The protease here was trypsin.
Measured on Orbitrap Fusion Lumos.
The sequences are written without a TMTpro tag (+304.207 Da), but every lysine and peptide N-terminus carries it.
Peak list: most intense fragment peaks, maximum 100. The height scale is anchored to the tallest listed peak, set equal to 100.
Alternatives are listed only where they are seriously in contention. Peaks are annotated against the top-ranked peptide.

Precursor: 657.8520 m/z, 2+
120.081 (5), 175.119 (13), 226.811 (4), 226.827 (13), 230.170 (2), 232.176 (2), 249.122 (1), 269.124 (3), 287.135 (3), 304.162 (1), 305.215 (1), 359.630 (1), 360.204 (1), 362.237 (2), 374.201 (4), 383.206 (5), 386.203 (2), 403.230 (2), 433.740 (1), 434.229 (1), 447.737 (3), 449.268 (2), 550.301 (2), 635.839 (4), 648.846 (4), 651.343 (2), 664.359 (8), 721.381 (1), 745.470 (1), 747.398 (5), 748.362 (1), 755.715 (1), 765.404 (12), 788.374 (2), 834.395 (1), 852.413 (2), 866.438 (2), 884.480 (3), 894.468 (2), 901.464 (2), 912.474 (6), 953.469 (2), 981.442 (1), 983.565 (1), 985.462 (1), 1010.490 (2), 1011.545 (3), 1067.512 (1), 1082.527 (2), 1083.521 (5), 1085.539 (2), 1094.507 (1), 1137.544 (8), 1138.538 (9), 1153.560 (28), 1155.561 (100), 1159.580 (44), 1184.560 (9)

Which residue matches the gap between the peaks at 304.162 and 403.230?
The gap equals 99.068 and corresponds to valine (V), which has a residue mass of 99.068.

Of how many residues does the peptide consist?
Residues: 9.

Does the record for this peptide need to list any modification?
No, there is none to report.

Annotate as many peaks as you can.
  175.119 y1
  304.162 y2
  403.230 y3
  550.301 y4
  651.343 y5
  866.438 y7
  953.469 y8
  362.237 b1
  449.268 b2
  664.359 b4
  765.404 b5
  912.474 b6
  1011.545 b7
  287.135 y2-NH3
  386.203 y3-NH3
  748.362 y6-NH3
  747.398 b5-H2O
  894.468 b6-H2O
  884.480 a6
  648.846 p-H2O(2+)
  120.081 F immonium
  305.215 tag ion

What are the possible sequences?
GSTNTFVER (confidence 0.99)